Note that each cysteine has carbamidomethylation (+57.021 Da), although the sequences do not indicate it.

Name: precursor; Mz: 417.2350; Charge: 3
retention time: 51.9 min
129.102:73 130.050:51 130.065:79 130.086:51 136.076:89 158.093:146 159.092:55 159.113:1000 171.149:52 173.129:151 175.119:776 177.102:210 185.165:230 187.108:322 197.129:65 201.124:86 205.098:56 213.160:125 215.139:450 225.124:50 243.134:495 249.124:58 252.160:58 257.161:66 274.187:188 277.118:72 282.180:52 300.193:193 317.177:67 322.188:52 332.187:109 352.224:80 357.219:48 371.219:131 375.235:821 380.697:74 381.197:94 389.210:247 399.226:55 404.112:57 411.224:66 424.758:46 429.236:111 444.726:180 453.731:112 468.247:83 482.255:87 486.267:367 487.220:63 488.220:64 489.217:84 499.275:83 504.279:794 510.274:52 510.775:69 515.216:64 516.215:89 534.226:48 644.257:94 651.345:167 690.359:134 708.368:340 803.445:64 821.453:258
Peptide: SVLELGFETVR, 99%
Mods: none
Elemental formula: C56H92N14O18
Bond coverage: 9 of 10
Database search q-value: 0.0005
Source protein: Beta-crystallin A4 (CRYBA4, P53673)
Taxon: Homo sapiens
Neutral mass: 1248.683 Da
Order taken from the database: S1-V2
Fragment ions: 158.093 y1-NH3+, 159.113 a2+, 173.129 internal TV-CO, 175.119 y1+, 177.102 internal GF-CO, 185.165 internal VL-CO, 187.108 b2+, 201.124 internal TV, 205.098 internal GF, 213.160 internal VL, 215.139 internal LE-CO, 225.124 internal LE-H2O, 243.134 internal LE, 249.124 internal FE-CO, 257.161 y2-NH3+, 274.187 y2+, 277.118 internal FE, 282.180 b3-H2O+, 300.193 b3+, 375.235 y3+, 429.236 b4+, 486.267 y4-H2O+, 504.279 y4+, 651.345 y5+, 690.359 y6-H2O+, 708.368 y6+, 803.445 y7-H2O+, 821.453 y7+

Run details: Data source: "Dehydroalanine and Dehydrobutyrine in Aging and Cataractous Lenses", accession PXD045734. Sample from Homo sapiens. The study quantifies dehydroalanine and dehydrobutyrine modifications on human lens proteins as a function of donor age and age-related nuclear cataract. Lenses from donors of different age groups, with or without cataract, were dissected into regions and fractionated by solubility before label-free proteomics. Conditions of this sample: material: lens fiber cells; extract: urea-insoluble fraction; lens region: inner nucleus. The digestion used trypsin. Acquired on Q Exactive with HCD.